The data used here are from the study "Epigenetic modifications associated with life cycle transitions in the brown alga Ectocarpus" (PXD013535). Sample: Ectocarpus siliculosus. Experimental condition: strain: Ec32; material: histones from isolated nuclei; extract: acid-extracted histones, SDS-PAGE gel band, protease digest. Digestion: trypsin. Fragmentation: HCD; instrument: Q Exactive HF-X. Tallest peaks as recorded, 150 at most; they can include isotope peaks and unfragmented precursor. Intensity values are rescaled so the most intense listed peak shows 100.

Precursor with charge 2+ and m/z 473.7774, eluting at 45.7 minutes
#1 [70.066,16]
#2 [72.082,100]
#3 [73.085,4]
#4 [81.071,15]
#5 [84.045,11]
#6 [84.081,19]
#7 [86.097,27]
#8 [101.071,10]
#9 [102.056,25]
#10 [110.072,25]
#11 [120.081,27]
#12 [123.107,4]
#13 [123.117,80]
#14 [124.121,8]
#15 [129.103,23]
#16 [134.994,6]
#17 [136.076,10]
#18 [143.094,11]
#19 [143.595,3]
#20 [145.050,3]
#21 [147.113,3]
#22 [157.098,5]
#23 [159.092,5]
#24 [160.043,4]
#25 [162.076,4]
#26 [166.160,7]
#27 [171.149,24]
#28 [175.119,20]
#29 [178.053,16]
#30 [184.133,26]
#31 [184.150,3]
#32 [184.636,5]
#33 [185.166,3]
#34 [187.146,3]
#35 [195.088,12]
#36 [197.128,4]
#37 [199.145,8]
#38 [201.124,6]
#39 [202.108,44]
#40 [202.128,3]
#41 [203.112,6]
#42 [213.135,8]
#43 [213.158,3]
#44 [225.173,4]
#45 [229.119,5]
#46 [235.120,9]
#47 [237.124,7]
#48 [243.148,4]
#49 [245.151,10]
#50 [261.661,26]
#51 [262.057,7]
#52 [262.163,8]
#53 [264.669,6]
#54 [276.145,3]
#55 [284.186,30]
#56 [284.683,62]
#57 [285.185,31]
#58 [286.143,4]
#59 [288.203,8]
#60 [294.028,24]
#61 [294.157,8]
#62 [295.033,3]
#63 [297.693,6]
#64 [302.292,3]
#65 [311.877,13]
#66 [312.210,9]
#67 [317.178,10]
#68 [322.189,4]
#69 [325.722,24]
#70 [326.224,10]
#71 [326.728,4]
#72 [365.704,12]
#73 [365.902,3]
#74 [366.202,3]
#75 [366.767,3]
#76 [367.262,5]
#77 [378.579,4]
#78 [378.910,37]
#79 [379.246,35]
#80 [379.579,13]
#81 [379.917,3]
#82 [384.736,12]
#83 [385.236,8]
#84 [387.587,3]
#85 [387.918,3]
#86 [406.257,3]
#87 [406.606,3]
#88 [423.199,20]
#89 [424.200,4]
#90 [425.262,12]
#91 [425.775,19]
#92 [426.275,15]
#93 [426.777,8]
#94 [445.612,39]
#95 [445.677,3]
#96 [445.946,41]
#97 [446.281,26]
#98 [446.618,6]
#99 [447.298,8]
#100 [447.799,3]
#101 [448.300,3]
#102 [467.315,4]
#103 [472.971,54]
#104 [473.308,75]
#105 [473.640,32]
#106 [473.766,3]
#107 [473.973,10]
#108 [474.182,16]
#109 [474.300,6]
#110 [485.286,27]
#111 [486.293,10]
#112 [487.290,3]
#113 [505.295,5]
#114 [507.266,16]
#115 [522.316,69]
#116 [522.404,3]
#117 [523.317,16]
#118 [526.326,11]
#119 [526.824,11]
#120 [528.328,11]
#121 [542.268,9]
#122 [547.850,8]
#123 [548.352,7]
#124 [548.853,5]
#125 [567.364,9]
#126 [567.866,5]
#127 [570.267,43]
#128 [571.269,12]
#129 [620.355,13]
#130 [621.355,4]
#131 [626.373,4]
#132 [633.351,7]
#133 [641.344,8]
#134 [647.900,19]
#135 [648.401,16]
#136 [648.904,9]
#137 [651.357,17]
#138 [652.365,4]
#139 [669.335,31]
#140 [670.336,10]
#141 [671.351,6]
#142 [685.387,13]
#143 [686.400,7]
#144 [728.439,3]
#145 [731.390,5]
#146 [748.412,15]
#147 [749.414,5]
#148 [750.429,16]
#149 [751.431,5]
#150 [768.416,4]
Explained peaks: 175.12 y1; 322.19 y2; 507.27 y4; 620.36 y5; 748.41 y6; 199.15 b2; 731.39 y6-17; 171.15 a2; 72.08 immonium V; 84.05 immonium Q-17; 86.10 immonium L/I; 101.07 immonium Q; 120.08 immonium F; 73.09 immonium V isotope; 621.36 y5 isotope; 749.41 y6 isotope
Possible peptides:
1) VVQIGQFR | high, 98%
Molecular formula: C43H71N13O11
Intensity explained: 14%
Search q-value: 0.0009
Source protein: Vacuolar protein sorting-associated protein 29 (Esi_0039_0044, D7FZW9)
Taxon: Ectocarpus siliculosus
Stretches of unproven order: G5-Q6